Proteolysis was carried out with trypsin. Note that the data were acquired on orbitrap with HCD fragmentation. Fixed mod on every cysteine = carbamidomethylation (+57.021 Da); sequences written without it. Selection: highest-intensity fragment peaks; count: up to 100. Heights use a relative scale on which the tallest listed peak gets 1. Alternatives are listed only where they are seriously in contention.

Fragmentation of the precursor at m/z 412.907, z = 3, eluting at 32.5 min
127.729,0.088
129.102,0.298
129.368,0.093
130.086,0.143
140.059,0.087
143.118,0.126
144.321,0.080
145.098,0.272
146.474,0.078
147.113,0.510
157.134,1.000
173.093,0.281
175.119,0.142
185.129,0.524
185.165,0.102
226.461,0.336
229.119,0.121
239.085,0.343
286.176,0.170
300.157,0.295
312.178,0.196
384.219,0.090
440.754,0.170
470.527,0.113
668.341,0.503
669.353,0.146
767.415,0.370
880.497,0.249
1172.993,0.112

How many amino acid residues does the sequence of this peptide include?
It contains 11 residues.

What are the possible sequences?
AITALVNLEHR
Conf.: 99%

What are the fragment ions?
175.119 = y1, 312.178 = y2, 668.341 = y5, 767.415 = y6, 880.497 = y7, 440.754 = y7^2, 185.129 = b2, 286.176 = b3, 157.134 = a2, 145.098 = internal TA-CO, 173.093 = internal TA

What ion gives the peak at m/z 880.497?
Ion: y7. m/z: 880.497. Corresponds to the last 7 residues (LVNLEHR), charge 1+.